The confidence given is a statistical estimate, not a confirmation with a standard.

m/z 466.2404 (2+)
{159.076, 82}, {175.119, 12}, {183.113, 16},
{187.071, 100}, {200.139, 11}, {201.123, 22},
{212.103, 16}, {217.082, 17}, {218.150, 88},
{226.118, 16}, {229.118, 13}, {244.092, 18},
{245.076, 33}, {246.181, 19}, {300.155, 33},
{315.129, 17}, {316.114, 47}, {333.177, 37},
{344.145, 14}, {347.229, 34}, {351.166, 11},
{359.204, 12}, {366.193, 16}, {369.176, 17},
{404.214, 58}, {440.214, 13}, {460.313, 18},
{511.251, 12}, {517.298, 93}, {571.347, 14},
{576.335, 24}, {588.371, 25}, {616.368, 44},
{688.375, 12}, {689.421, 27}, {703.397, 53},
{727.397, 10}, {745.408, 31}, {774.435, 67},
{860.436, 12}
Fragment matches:
  218.150 y2
  333.177 y3
  404.214 y4
  517.298 y5
  616.368 y6
  745.408 y7
  860.436 y8
  187.071 b2
  316.114 b3
  200.139 y2-H2O
  201.123 y2-NH3
  727.397 y7-H2O
  159.076 a2
  217.082 internal-DE-CO
  229.118 internal-EV
  245.076 internal-DE
  300.155 internal-LAD
  344.145 internal-DEV
Sequence: ADEVLADAK
P(correct): 99%
Mods: none | Precursor mass error: +0.5 ppm | Matched intensity: 61% | Bond coverage: 7 of 8 | Taxon: Ruegeria pomeroyi | Precursor neutral mass: 930.466 Da | Order not shown by the fragments: A8-K9
Likely interfering peptide: GTADQLTVK [z=2] - y2 246.181, y3 347.229, y4 460.313, y5 588.371, y6 703.397, y7 774.435

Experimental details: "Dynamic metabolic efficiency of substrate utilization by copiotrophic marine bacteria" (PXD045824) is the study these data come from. The study covers Alteromonas macleodii and Ruegeria pomeroyi DSS-3. Experimental condition: strain: DSS-3; material: cells; medium: acetate. Proteins were cut into peptides with trypsin. Run on Orbitrap Fusion.